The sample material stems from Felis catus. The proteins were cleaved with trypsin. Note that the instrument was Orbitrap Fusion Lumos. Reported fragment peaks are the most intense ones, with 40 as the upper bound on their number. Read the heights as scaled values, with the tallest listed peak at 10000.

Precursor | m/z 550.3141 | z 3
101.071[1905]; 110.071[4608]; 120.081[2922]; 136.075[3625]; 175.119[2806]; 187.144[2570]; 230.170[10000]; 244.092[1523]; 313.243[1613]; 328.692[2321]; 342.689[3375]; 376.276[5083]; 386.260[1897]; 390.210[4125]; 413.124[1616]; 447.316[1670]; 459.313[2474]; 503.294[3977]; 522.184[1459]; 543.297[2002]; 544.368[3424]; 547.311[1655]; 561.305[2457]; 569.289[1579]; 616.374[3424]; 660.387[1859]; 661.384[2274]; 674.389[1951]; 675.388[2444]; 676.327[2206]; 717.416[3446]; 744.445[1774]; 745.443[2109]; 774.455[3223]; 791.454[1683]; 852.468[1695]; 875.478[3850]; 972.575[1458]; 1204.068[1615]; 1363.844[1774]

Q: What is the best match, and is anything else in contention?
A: TK[TMT6plex]DTVMQLLGSAR
ID confidence: near certain

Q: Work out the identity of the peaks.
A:
101.07 Q immonium
175.12 y1
230.17 tag ion
390.21 y4
459.31 b2
503.29 y5
616.37 y6
675.39 b4
774.46 b5
875.48 y8